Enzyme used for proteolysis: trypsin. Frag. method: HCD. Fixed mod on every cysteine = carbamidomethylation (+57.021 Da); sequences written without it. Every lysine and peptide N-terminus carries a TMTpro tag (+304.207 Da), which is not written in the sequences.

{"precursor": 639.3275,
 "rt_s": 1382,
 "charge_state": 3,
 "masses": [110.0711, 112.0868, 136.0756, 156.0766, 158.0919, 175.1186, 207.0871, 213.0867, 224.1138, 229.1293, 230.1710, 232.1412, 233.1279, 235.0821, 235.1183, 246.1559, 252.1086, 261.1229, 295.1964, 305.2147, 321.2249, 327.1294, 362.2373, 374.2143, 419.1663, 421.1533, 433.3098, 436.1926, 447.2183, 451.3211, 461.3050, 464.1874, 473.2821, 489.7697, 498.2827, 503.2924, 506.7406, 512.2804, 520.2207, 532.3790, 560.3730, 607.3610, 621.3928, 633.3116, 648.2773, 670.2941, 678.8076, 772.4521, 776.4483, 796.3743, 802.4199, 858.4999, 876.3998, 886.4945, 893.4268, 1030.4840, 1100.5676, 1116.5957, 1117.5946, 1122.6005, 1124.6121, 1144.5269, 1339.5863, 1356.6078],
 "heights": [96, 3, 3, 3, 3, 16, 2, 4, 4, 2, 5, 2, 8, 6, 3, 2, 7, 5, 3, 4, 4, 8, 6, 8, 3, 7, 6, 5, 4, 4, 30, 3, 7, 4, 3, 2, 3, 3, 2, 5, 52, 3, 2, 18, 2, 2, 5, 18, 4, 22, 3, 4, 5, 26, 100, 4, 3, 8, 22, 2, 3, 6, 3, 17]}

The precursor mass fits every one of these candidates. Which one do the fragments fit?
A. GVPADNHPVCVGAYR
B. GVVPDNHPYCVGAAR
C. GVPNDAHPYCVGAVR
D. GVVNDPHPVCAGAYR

Final answer: B, GVVPDNHPYCVGAAR. Series b and y, matched ions: 3 for A, 18 for B, 3 for C and 12 for D.

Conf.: 90%
Matched peaks: 110.07 [immonium H], 112.09 [immonium R-NH3], 136.08 [immonium Y], 158.09 [y1-NH3], 175.12 [y1], 213.09 [int. PD], 224.11 [int. NH-CO], 229.13 [y2-NH3], 233.13 [int. PY-CO], 235.12 [int. HP], 246.16 [y2], 252.11 [int. NH], 261.12 [int. PY], 305.21 [whole tag], 327.13 [int. PDN], 362.24 [b1], 374.21 [y4], 421.15 [int. PYC], 433.31 [a2], 447.22 [y8 2+], 461.31 [b2], 464.19 [int. PDNH], 473.28 [y5], 512.28 [b7 2+], 520.22 [int. PYCV], 532.38 [a3], 560.37 [b3], 633.31 [y6], 648.28 [int. PYCVGA], 670.29 [y12-NH3 2+], 678.81 [y12 2+], 772.45 [b5], 796.37 [y7], 858.50 [a6], 876.40 [y8-NH3], 886.49 [b6], 893.43 [y8], 1030.48 [y9], 1144.53 [y10], 1339.59 [y12-NH3], 1356.61 [y12]